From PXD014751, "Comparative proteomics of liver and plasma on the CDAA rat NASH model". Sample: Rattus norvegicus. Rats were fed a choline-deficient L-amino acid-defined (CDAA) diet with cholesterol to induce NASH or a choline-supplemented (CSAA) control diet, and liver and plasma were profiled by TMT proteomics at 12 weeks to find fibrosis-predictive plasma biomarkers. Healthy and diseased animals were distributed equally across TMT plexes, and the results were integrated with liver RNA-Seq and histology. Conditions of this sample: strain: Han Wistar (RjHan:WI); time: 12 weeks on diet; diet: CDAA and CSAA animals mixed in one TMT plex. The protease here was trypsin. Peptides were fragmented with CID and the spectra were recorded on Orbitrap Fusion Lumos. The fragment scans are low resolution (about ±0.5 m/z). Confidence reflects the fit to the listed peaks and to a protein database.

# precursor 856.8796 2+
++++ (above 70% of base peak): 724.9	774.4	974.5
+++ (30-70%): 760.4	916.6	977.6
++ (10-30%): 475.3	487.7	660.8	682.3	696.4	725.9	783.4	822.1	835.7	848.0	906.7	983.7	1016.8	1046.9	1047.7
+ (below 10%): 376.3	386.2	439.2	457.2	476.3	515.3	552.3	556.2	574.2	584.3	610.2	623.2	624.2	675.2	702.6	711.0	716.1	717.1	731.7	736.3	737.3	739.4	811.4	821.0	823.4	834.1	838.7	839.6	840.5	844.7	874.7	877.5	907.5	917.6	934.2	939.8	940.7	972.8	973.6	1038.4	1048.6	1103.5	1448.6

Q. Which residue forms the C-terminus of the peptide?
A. F = phenylalanine.

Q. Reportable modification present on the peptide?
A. Yes. Reportable: a TMT 6/10/11-plex tag on the N-terminus, carbamidomethylation on C3 and carbamidomethylation on C8.

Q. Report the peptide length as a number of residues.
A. Residues: 13.

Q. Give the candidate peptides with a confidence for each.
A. [TMT6plex]-REC[Carbamidomethyl]PSDEC[Carbamidomethyl]GAGVF
Estimated probability: 99%

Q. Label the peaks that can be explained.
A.
724.9 → b11++
774.4 → b12++
974.5 → b6
487.7 → b6++
696.4 → b10++
848.0 → parent-H2O++
660.8 → b9++
1103.5 → b7
610.2 → y6
739.4 → y7
675.2 → b3
1038.4 → y10
1448.6 → b11
515.3 → b2
386.2 → b1